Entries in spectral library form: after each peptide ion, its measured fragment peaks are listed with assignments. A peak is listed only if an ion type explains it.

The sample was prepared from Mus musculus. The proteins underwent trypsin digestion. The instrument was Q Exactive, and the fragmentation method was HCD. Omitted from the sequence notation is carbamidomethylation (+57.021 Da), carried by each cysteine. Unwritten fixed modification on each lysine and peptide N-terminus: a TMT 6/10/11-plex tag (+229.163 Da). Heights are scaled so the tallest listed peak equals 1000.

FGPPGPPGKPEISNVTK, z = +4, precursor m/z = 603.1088
(120.08 79) (imm F)
(227.10 112) (int. PE)
(230.17 1000) (tag ion)
(349.24 69) (a(1))
(376.28 519) (y(1))
(377.24 169) (b(1))
(434.26 631) (b(2))
(477.32 705) (y(2))
(512.34 170) (int. PGK)
(531.31 152) (b(3))
(576.39 132) (y(3))
(647.39 144) (b(9)(2+))
(657.39 129) (a(5))
(685.39 756) (b(5))
(690.43 66) (y(4))
(738.44 64) (int. PGKPE)
(760.44 72) (b(11)(2+))
(777.46 84) (y(5))
(805.98 76) (y(11)-17(2+))
(814.49 237) (y(11)(2+))
(1116.65 69) (y(8))
Match probability: 0.99